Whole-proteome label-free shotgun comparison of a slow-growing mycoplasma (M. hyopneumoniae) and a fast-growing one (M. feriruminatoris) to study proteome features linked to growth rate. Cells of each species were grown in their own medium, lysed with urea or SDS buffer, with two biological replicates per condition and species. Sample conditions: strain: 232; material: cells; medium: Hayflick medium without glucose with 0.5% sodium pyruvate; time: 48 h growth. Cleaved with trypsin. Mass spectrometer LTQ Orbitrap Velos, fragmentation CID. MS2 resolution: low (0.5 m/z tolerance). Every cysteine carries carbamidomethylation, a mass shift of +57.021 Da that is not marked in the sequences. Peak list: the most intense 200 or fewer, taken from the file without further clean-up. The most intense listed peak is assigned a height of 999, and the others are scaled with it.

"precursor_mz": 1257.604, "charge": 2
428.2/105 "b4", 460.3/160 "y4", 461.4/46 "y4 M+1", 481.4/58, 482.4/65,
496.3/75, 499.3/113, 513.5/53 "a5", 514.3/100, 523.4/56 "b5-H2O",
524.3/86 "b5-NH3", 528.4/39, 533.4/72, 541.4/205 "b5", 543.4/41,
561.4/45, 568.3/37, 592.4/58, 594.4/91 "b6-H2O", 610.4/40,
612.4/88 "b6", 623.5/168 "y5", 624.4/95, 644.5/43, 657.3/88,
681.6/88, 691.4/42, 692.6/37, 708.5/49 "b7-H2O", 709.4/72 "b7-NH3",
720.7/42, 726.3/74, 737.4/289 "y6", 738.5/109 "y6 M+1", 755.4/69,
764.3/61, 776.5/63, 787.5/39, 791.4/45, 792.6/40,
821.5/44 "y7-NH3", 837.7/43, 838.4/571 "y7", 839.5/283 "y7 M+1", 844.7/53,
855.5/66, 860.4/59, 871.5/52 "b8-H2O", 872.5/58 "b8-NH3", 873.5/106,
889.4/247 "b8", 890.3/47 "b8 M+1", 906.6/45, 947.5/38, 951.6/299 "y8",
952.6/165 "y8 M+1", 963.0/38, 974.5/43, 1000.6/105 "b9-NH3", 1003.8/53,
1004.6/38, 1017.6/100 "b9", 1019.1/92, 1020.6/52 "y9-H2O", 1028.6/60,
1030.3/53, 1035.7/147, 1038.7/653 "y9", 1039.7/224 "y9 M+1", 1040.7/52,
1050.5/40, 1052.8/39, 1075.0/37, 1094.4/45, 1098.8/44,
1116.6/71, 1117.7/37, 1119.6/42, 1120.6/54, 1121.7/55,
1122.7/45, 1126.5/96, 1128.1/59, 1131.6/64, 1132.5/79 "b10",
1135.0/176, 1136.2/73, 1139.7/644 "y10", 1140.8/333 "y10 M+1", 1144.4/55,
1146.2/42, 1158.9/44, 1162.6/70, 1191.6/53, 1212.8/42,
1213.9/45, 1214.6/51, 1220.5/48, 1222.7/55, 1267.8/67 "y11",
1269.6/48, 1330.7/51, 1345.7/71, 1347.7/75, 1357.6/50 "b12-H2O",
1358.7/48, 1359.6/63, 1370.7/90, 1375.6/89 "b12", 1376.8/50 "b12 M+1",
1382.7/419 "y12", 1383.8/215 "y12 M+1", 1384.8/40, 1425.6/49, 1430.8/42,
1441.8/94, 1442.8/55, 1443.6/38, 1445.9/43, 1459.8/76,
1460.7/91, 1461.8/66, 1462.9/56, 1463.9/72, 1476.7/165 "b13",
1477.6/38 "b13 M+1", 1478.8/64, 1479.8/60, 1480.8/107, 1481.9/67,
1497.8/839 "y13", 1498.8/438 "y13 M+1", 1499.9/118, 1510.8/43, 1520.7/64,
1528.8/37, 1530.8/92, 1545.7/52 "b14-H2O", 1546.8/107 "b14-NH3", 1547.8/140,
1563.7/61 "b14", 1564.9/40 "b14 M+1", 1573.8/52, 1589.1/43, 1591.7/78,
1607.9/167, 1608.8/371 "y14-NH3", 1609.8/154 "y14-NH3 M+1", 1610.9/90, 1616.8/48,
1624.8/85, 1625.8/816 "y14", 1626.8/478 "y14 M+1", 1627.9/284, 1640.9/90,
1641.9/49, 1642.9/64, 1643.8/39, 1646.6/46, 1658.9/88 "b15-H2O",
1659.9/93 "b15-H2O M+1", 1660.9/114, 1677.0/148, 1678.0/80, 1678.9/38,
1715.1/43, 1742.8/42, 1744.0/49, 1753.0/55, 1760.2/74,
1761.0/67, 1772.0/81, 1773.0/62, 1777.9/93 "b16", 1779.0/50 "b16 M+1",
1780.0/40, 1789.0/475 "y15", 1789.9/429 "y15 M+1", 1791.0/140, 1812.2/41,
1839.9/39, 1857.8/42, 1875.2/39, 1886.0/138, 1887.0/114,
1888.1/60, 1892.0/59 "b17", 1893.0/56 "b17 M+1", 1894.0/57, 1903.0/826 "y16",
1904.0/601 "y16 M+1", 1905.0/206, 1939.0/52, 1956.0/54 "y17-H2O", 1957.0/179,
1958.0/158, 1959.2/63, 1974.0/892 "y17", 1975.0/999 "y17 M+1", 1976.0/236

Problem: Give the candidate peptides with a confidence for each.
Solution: IDQAIANYQDDQTSLTNYLEAK (0.99)

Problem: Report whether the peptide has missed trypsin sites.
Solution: It has none.

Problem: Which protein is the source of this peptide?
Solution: Lipoprotein (mhp377, Q600S7, Mesomycoplasma hyopneumoniae), residues 101 to 122.